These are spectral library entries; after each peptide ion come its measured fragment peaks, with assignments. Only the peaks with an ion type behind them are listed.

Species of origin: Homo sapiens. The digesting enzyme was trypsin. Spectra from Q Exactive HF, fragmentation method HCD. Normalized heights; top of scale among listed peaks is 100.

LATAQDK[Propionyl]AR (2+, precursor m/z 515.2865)
74.061	12	T immonium
84.045	10	Q-NH3 immonium
86.097	100	L/I immonium
101.072	15	Q immonium
145.097	30	internal-AT-CO
155.082	9	internal-AT-H2O
157.134	69	a2
158.092	3	y1-NH3
173.092	30	internal-AT
175.119	31	y1
185.129	63	b2
200.103	7	internal-AQ
246.156	13	y2
256.164	5	internal-K[Propionyl]A
268.166	15	b3-H2O
286.176	17	b3
328.180	9	y5-H2O++
328.673	10	y5-NH3++
337.184	14	y5++
339.203	10	b4-H2O
372.704	9	y6++
414.223	15	y7-H2O++
414.719	4	y7-NH3++
423.229	7	y7++
430.278	31	y3
449.741	18	y8-H2O++
506.284	12	prec-H2O++
545.304	57	y4
600.302	4	b6
655.348	3	y5-H2O
656.338	14	y5-NH3
673.363	91	y5
744.400	65	y6
827.431	4	y7-H2O
828.422	4	y7-NH3
845.448	81	y7
898.479	6	y8-H2O
899.451	3	y8-NH3
916.485	30	y8
Match probability: 90%

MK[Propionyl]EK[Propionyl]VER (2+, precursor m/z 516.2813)
72.082	4	V immonium
84.045	3	E-H2O immonium
104.054	48	M immonium
112.088	3	R-NH3 immonium
158.093	3	y1-NH3
175.120	26	y1
296.162	7	internal-K[Propionyl]E-H2O
299.143	5	b2-NH3
304.162	11	y2
314.172	5	internal-K[Propionyl]E
316.170	21	b2
403.230	12	y3
445.213	7	b3
450.762	24	y6++
498.292	5	internal-K[Propionyl]EK[Propionyl]
507.280	5	prec-H2O++
587.353	27	y4
629.333	3	b4
698.385	10	y5-H2O
716.395	100	y5
900.517	29	y6
Match probability: 90%